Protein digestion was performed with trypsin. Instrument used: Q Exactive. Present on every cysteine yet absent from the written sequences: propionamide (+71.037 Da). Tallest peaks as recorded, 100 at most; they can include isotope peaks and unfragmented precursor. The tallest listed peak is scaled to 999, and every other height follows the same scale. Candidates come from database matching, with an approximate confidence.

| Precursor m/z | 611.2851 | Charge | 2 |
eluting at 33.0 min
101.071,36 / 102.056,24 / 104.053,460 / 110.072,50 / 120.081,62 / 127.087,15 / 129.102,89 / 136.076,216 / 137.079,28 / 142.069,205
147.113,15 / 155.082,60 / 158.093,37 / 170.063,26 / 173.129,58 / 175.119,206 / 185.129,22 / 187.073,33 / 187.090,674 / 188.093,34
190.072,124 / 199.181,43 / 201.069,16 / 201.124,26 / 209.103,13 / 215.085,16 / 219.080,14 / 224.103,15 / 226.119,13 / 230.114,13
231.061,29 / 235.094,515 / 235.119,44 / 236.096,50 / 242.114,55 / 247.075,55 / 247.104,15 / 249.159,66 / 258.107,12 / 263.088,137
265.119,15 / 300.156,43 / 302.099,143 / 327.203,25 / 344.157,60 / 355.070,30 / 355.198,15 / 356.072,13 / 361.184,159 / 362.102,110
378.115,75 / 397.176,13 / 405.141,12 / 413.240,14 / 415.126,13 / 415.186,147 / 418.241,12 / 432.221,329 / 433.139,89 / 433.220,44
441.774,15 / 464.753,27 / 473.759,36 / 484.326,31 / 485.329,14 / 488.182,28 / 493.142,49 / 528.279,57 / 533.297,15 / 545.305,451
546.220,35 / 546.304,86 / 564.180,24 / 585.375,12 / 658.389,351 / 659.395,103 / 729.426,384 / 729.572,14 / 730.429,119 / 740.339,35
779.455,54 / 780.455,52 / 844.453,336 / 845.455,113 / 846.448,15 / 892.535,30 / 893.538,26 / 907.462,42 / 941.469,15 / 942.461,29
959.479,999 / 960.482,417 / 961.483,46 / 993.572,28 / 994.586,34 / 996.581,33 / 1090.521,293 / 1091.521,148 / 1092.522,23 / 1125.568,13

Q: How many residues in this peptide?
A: It contains 11 residues.

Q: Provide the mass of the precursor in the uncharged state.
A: Subtract 1.00728 from the m/z and multiply the result by 2: 1220.556 Da.

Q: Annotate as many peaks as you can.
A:
175.119: y1
361.184: y3
432.221: y4
545.305: y5
658.389: y6
729.426: y7
844.453: y8
959.479: y9
1090.521: y10
263.088: b2
378.115: b3
493.142: b4
564.180: b5
158.093: y1-NH3
344.157: y3-NH3
528.279: y5-NH3
941.469: y9-H2O
942.461: y9-NH3
235.094: a2
185.129: internal-AL
187.073: internal-DA
219.080: internal-MD-CO
231.061: internal-DD
247.075: internal-MD
258.107: internal-AGE
300.156: internal-DAL
302.099: internal-DDA
362.102: internal-MDD
413.240: internal-DALL
415.186: internal-DDAL
433.139: internal-MDDA
102.056: Imm-E
104.053: Imm-M
236.096: a2+i
433.220: y4+i
546.304: y5+i
659.395: y6+i
730.429: y7+i
845.455: y8+i
960.482: y9+i
961.483: y9+2i
1091.521: y10+i
1092.522: y10+2i

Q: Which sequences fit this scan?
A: MMDDALLAGER
ID confidence: 99%
Runners-up: -

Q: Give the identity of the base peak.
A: What appears at m/z 959.479 is y9, namely the last 9 residues (DDALLAGER), charge 1+.

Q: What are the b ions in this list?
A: b2, b3, b4 and b5.

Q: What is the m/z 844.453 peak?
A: You are looking at y8 at m/z 844.453, which corresponds to the last 8 residues (DALLAGER), charge 1+.